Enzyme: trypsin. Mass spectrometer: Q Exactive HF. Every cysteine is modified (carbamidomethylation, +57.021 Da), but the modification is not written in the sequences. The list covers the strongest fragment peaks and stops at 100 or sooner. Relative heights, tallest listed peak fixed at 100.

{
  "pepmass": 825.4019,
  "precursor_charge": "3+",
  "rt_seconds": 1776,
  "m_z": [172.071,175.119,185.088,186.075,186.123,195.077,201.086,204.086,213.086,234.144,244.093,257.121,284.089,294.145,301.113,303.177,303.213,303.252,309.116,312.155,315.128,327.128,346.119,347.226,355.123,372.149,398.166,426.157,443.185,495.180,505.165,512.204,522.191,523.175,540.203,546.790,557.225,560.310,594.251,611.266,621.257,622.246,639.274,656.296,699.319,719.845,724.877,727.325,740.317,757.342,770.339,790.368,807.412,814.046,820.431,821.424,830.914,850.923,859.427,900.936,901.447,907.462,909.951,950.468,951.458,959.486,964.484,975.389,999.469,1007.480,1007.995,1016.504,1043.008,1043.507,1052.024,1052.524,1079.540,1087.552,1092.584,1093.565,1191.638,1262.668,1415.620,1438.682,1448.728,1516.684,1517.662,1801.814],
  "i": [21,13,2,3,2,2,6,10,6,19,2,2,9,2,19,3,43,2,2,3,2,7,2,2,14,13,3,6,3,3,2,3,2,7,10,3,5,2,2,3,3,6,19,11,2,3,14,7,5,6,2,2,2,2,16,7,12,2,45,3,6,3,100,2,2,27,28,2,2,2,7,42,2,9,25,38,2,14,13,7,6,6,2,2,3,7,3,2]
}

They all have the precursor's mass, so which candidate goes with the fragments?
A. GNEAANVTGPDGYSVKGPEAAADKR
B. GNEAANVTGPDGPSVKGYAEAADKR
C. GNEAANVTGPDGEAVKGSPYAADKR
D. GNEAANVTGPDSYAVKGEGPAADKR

The answer is C.

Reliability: almost certain
Matched peaks: 175.119 = y1, 303.213 = y2, 560.310 = y5, 820.431 = y7, 907.462 = y8, 964.484 = y9, 1092.584 = y10, 546.790 = y10++, 1191.638 = y11, 1262.668 = y12, 1448.728 = y14, 724.877 = y14++, 830.914 = y16++, 859.427 = y17++, 909.951 = y18++, 959.486 = y19++, 1016.504 = y20++, 1052.024 = y21++, 1087.552 = y22++, 172.071 = b2, 301.113 = b3, 372.149 = b4, 443.185 = b5, 557.225 = b6, 656.296 = b7, 757.342 = b8, 850.923 = y17-NH3++, 900.936 = y18-H2O++, 901.447 = y18-NH3++, 950.468 = y19-H2O++, 1007.995 = y20-NH3++, 1043.008 = y21-H2O++, 1043.507 = y21-NH3++, 284.089 = b3-NH3, 355.123 = b4-NH3, 426.157 = b5-NH3, 540.203 = b6-NH3, 639.274 = b7-NH3, 740.317 = b8-NH3, 186.123 = internal-KG, 201.086 = internal-EA, 213.086 = internal-PD, 244.093 = internal-NE, 257.121 = internal-AAN, 315.128 = internal-NEA, 327.128 = internal-GPDG, 1052.524 = y21++ 13C